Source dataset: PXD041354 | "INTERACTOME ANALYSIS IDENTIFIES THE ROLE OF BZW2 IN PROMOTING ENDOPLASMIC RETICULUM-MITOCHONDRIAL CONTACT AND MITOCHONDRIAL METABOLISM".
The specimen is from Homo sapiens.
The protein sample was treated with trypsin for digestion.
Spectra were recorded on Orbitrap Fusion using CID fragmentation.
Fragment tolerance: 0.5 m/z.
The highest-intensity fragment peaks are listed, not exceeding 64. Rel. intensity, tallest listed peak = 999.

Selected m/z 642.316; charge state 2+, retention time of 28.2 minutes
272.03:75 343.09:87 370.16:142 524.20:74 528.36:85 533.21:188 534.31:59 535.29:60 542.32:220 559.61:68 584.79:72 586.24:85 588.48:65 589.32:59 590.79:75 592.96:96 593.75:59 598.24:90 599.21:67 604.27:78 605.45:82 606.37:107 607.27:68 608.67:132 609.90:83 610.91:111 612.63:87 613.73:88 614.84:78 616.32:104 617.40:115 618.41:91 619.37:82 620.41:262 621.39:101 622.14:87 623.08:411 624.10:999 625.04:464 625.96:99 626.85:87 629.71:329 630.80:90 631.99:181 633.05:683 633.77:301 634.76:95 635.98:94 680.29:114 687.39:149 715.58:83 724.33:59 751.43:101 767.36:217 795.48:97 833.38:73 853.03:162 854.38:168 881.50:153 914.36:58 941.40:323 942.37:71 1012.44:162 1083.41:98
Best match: SLAASSSFYGQR(+10)
Match probability: 99%
PTMs: a heavy SILAC label on R12 | Elemental formula: C49[13C]6H84N12[15N]4O19 | Theoretical neutral mass: 1282.6181 Da | Share of listed intensity explained: 31% | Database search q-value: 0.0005 | Protein: Mannosyl-oligosaccharide glucosidase (MOGS, Q13724) | Organism: Homo sapiens | Order not fixed by the main ion series: S1-L2, G10-R12
Assignments: b3 = 272.03, b4 = 343.09, y3 = 370.16, y4 = 533.21, y4 isotope = 534.31, y10 2+ = 542.32, b7-H2O = 586.24, b7 = 604.27, prec-H2O 2+ = 633.05, y5 = 680.29, b8 = 751.43, y6 = 767.36, y7 = 854.38, b9 = 914.36, y8 = 941.40, y8 isotope = 942.37, y9 = 1012.44, y10 = 1083.41